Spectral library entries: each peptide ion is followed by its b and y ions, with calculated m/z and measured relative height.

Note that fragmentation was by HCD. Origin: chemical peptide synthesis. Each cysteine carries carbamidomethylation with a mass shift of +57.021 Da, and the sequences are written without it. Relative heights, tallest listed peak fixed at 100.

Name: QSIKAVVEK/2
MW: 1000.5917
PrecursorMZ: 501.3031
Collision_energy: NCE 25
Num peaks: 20
147.11 100 y1
216.10 32 b2
273.17 1 y5²⁺
276.16 56 y2
329.18 17 b3
337.22 12 y6²⁺
375.22 31 y3
393.76 12 y7²⁺
428.25 13 b8²⁺
437.27 44 y8²⁺
457.28 3 b4
474.29 25 y4
528.31 6 b5
545.33 60 y5
627.38 14 b6
673.42 54 y6
726.45 18 b7
786.51 49 y7
855.49 30 b8
873.54 16 y8

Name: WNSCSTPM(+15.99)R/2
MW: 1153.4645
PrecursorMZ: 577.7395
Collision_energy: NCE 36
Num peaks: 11
175.12 35 y1
301.13 36 b2
322.15 3 y2
384.16 3 y6²⁺
388.16 23 b3
419.21 89 y3
520.25 34 y4
607.29 81 y5
767.32 39 y6
854.35 100 y7
968.39 47 y8

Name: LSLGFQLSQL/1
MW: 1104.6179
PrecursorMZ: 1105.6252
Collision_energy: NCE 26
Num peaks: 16
201.12 2 b2
260.16 7 y2
314.21 2 b3
347.19 10 y3
371.23 6 b4
460.28 11 y4
518.30 16 b5
588.34 41 y5
646.36 100 b6
735.40 12 y6
759.44 85 b7
792.43 13 y7
846.47 36 b8
905.51 36 y8
974.53 56 b9
992.54 9 y9

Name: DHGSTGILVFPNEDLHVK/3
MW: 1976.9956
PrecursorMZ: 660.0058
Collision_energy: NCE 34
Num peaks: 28
147.11 12 y1
246.18 8 y2
253.09 15 b2
278.11 1 b6²⁺
310.11 6 b3
334.65 4 b7²⁺
383.24 20 y3
391.20 9 b8²⁺
397.15 6 b4
427.72 2 y7²⁺
440.73 2 b9²⁺
476.25 56 y8²⁺
496.32 16 y4
498.19 4 b5
549.78 17 y9²⁺
555.22 31 b6
611.35 9 y5
668.30 100 b7
740.39 10 y6
781.38 91 b8
854.44 21 y7
863.46 2 y16²⁺
880.45 39 b9
951.49 79 y8
1027.52 5 b10
1098.56 21 y9
1197.63 5 y10
1310.71 1 y11

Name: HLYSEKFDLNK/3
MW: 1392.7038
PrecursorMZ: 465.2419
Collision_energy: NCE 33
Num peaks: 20
131.08 30 y2²⁺
147.11 93 y1
251.15 100 b2
261.16 24 y2
374.24 17 y3
379.70 5 b6²⁺
382.72 16 y6²⁺
414.21 26 b3
453.23 19 b7²⁺
489.27 33 y4
490.76 8 y8²⁺
501.25 19 b4
510.74 28 b8²⁺
567.28 24 b9²⁺
572.29 23 y9²⁺
628.83 8 y10²⁺
630.29 24 b5
636.34 56 y5
758.38 13 b6
764.43 10 y6

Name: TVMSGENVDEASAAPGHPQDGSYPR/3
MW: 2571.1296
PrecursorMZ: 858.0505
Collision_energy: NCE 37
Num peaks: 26
175.12 9 y1
201.12 52 b2
272.17 11 y2
460.22 3 y8²⁺
528.75 7 y9²⁺
557.26 3 y10²⁺
579.29 66 y5
605.78 35 y11²⁺
641.30 11 y12²⁺
676.82 3 y13²⁺
694.32 9 y6
720.34 8 y14²⁺
755.86 4 y15²⁺
818.37 2 b8
820.38 4 y16²⁺
822.37 5 y7
877.89 5 y17²⁺
919.43 100 y8
1056.49 10 y9
1113.51 10 y10
1210.56 80 y11
1281.60 15 y12
1352.63 8 y13
1439.67 12 y14
1510.70 8 y15
1754.77 4 y17

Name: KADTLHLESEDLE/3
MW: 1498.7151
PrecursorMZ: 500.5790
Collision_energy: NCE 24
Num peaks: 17
148.06 47 y1
200.14 1 b2
261.14 5 y2
315.17 1 b3
333.68 1 b6²⁺
390.22 1 b7²⁺
416.21 1 b4
454.75 3 b8²⁺
498.26 3 b9²⁺
529.30 1 b5
562.78 7 b10²⁺
620.30 100 b11²⁺
666.36 2 b6
676.84 33 b12²⁺
779.44 1 b7
908.48 1 b8
1239.59 3 b11

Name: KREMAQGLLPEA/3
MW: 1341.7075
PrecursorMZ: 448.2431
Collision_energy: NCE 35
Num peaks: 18
219.10 3 y2
285.20 2 b2
308.67 1 b5²⁺
316.15 21 y3
372.69 4 b6²⁺
401.21 22 b7²⁺
414.25 1 b3
429.23 9 y4
457.75 100 b8²⁺
514.29 49 b9²⁺
545.29 3 b4
562.82 3 b10²⁺
616.32 4 b5
627.34 2 b11²⁺
744.38 9 b6
801.40 13 b7
914.49 36 b8
1027.57 11 b9

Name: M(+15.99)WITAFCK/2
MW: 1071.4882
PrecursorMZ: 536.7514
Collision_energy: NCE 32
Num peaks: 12
147.11 11 y1
307.14 48 y2
334.12 36 b2
447.21 32 b3
454.21 29 y3
525.25 27 y4
548.25 2 b4
619.29 2 b5
626.30 100 y5
739.38 87 y6
766.36 4 b6
925.46 15 y7

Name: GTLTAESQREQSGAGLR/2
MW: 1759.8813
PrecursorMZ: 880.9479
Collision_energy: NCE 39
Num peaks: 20
159.08 17 b2
175.12 100 y1
272.16 8 b3
345.22 14 y3
373.21 28 b4
416.26 9 y4
473.28 22 y5
560.32 28 y6
594.81 58 y11²⁺
659.33 7 y12²⁺
688.37 39 y7
694.85 8 y13²⁺
745.37 11 y14²⁺
801.91 8 y15²⁺
817.42 43 y8
944.48 9 b9
1288.61 8 b12
1317.65 7 y12
1473.69 15 b15
1586.78 8 b16

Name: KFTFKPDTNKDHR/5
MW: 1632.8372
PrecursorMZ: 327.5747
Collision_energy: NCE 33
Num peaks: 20
156.59 7 y2²⁺
175.12 43 y1
214.11 4 y3²⁺
257.47 1 y6³⁺
276.17 13 b2
278.15 6 y4²⁺
312.18 100 y2
328.16 5 y8³⁺
335.17 6 y5²⁺
385.70 7 y6²⁺
427.20 15 y3
443.21 7 y7²⁺
491.74 11 y8²⁺
524.29 1 b4
555.30 7 y4
555.79 2 y9²⁺
669.34 5 y5
770.39 3 y6
885.42 3 y7
982.47 1 y8

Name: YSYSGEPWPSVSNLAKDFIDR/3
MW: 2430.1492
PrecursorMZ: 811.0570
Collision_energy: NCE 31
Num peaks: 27
175.12 15 y1
251.10 24 b2
290.15 3 y2
403.23 2 y3
414.17 3 b3
501.20 2 b4
550.30 15 y4
589.81 5 y10²⁺
639.35 4 y11²⁺
665.33 9 y5
682.86 5 y12²⁺
687.26 2 b6
731.39 100 y13²⁺
793.42 8 y6
824.43 13 y14²⁺
864.46 13 y7
872.95 39 y15²⁺
965.99 6 y17²⁺
977.54 5 y8
1009.50 8 y18²⁺
1091.03 5 y19²⁺
1134.55 3 y20²⁺
1178.62 18 y10
1277.68 4 y11
1364.72 7 y12
1461.77 44 y13
1647.85 2 y14

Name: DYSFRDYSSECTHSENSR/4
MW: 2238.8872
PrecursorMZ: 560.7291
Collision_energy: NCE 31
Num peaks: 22
175.12 5 y1
279.10 9 b2
365.17 8 y6²⁺
376.19 1 y3
415.69 3 y7²⁺
495.71 9 y8²⁺
505.24 5 y4
560.23 5 y9²⁺
576.57 3 y14³⁺
592.27 30 y5
603.74 8 y10²⁺
625.60 17 y15³⁺
647.26 7 y11²⁺
654.61 100 y16³⁺
669.30 3 b5
708.96 3 y17³⁺
728.79 1 y12²⁺
729.33 13 y6
784.33 4 b6
786.30 3 y13²⁺
830.38 5 y7
990.41 3 y8